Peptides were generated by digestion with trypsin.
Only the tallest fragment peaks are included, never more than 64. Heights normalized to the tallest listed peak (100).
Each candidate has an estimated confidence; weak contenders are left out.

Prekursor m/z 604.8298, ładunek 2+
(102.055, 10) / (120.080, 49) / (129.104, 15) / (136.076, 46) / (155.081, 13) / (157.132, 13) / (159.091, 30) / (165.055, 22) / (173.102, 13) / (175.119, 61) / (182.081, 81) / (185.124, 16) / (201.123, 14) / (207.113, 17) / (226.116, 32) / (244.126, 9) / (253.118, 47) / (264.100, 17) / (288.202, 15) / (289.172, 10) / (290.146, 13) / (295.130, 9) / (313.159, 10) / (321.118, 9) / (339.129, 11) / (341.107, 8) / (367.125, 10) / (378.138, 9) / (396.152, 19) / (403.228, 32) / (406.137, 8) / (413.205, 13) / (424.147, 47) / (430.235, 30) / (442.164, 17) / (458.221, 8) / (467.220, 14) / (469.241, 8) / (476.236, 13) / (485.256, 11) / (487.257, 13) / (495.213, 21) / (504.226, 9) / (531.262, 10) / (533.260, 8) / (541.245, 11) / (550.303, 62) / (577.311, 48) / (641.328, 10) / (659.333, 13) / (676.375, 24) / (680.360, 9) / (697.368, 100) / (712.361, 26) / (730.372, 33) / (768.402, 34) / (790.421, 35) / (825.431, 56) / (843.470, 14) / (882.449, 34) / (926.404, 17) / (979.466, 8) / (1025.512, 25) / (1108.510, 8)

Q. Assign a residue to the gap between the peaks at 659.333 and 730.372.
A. The gap amounts to 71.039; the matching residue is alanine (A) at residue mass 71.037.

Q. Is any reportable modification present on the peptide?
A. No modification to report.

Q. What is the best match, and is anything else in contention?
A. ATAISSAGALIAY
Conf.: 99%

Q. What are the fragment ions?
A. imm(Y) (136.076), b2-H2O (155.081), y1 (182.081), b3-H2O (226.116), b3 (244.126), y2 (253.118), b8-H2O (641.328), b8 (659.333), b9-H2O (712.361), b9 (730.372)

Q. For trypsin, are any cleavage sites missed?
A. No missed sites.

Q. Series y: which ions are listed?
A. y1 and y2.

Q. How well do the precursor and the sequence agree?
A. Referenced to the computed m/z of 604.8297, the error is +0.2 ppm.

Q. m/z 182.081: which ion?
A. Assignment for m/z 182.081: y1, i.e. the last residue (Y), charge 1+.